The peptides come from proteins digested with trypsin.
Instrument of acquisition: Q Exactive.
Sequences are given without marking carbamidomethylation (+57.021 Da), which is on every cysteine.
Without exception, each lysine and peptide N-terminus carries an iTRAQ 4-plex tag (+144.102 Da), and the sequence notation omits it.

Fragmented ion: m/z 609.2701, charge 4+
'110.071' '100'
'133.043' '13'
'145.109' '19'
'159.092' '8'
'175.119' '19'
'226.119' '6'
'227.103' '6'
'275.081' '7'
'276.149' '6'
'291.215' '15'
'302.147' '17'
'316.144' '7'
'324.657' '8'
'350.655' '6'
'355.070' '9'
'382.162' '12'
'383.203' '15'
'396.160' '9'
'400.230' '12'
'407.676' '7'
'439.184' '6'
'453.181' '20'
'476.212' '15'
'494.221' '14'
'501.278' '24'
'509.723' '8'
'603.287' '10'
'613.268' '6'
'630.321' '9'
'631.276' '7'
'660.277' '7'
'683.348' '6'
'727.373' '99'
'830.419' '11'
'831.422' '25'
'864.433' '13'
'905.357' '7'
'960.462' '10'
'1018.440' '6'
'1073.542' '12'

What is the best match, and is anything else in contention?
MMSHCNLWDNHHPETPQR, almost certain, 99%

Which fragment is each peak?
175.119 = y1; 400.230 = y3; 501.278 = y4; 630.321 = y5; 727.373 = y6; 864.433 = y7; 276.149 = b1; 494.221 = b3; 631.276 = b4; 316.144 = b4++; 396.160 = b5++; 905.357 = b6; 453.181 = b6++; 1018.440 = b7; 509.723 = b7++; 660.277 = b9++; 383.203 = y3-NH3; 476.212 = b3-H2O; 613.268 = b4-H2O; 603.287 = a4; 226.119 = int. PQ; 227.103 = int. PE; 275.081 = int. CN; 110.071 = Imm-H; 133.043 = Imm-C(cam); 159.092 = Imm-W; 145.109 = intact tag

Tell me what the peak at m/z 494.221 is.
That peak, m/z 494.221, is b3: the first 3 residues (MMS), charge 1+.